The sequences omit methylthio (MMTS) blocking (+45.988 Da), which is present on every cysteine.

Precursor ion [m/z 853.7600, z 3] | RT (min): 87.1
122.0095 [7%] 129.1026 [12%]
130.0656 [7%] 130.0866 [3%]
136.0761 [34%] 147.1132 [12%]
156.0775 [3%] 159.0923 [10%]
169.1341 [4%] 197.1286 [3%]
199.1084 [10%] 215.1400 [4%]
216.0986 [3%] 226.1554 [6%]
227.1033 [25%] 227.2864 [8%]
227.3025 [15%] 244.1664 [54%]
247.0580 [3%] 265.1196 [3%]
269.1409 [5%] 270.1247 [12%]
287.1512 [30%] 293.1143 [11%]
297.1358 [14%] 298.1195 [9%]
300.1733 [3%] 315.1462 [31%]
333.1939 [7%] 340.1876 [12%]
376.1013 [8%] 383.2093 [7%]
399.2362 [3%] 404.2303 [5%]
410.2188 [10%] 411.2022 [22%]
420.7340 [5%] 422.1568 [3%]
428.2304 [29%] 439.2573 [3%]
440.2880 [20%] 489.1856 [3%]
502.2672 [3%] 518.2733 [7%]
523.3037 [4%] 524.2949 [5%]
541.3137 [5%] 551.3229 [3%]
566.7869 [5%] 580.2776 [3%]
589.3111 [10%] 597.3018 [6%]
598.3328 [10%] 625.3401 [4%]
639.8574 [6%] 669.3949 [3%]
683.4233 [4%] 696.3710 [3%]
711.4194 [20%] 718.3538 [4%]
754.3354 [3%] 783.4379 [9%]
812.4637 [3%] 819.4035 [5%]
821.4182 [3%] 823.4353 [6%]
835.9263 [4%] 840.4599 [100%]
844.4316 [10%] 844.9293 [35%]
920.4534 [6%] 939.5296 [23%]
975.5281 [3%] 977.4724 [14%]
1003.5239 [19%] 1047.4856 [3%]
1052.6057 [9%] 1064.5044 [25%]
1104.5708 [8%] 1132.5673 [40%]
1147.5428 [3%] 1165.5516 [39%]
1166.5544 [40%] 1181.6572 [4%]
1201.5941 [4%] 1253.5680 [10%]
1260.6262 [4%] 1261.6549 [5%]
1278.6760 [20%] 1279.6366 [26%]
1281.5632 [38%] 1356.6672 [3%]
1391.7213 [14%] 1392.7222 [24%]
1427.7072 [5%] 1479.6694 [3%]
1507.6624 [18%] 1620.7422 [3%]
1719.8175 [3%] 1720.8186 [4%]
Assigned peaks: 147.1132 [y1], 244.1664 [y2], 440.2880 [y4], 669.3949 [y6], 783.4379 [y7], 939.5296 [y9], 1052.6057 [y10], 1181.6572 [y11], 639.8574 [y12++], 1427.7072 [y13], 399.2362 [b3], 541.3137 [b5], 598.3328 [b6], 711.4194 [b7], 840.4599 [b8], 420.7340 [b8++], 1003.5239 [b9], 502.2672 [b9++], 1132.5673 [b10], 566.7869 [b10++], 1281.5632 [b11], 1507.6624 [b13], 754.3354 [b13++], 1620.7422 [b14], 1719.8175 [b15], 129.1026 [y1-H2O], 130.0866 [y1-NH3], 226.1554 [y2-H2O], 551.3229 [y5-NH3], 523.3037 [b5-H2O], 823.4353 [b8-NH3], 683.4233 [a7], 812.4637 [a8], 975.5281 [a9], 1104.5708 [a10], 1253.5680 [a11], 1479.6694 [a13], 169.1341 [internal PV-CO], 197.1286 [internal PV], 199.1084 [internal PE-CO], 216.0986 [internal NT], 227.1033 [internal PE], 247.0580 [internal CP], 265.1196 [internal EY-CO], 293.1143 [internal EY], 340.1876 [internal PEL], 376.1013 [internal ECP], 422.1568 [internal EYE], 439.2573 [internal PELV], 489.1856 [internal CPEL], 136.0761 [immonium Y], 1720.8186 [b15 iso1]
Best hit: RIEAAGIEYECPELVGNTQPVPK (prob. 0.99)
Monoisotopic mass: 2558.2509 Da
Error: +2.8 ppm
Species: Arabidopsis thaliana

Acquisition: The sample under study is from Arabidopsis thaliana. Experimental condition: strain: Col-0; material: seedlings, 7-day-old; extract: streptavidin pull-down of biotinylated proteins, on-bead trypsin digest. The proteins underwent trypsin digestion. Data were collected with HCD fragmentation on Orbitrap Exploris 480.